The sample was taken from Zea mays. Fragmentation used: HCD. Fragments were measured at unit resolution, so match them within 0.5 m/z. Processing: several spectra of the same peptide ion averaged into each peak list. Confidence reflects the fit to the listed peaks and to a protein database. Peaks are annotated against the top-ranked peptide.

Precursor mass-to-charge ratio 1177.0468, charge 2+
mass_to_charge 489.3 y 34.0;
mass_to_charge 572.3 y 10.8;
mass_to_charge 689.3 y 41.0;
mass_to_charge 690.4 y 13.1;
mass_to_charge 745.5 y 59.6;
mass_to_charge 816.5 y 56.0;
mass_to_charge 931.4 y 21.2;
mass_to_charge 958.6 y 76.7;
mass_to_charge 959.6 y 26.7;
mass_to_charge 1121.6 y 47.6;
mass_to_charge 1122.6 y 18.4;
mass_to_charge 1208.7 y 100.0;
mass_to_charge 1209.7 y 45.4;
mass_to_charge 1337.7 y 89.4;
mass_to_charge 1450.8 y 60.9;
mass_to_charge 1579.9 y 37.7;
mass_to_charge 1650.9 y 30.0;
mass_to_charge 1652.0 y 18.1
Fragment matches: 745.5 (y7), 816.5 (y8 +A), 958.6 (y10 +AA), 1121.6 (y11 +Y), 1208.7 (y12 +S), 1337.7 (y13 +E), 1450.8 (y14 +L), 1579.9 (y15 +E), 1650.9 (y16 +A), 959.6 (y10 isotope), 1122.6 (y11 isotope), 1209.7 (y12 isotope), 1652.0 (y16 isotope)
Possible identities:
1) LTPDEM(+15.99)AELESYAAAGEVLGDR, probability 90%
Modified residues: oxidation on M6
Matched intensity: 85%
Bond coverage: 9 of 21
Residues the ladder does not order: L1-M6, G16-R22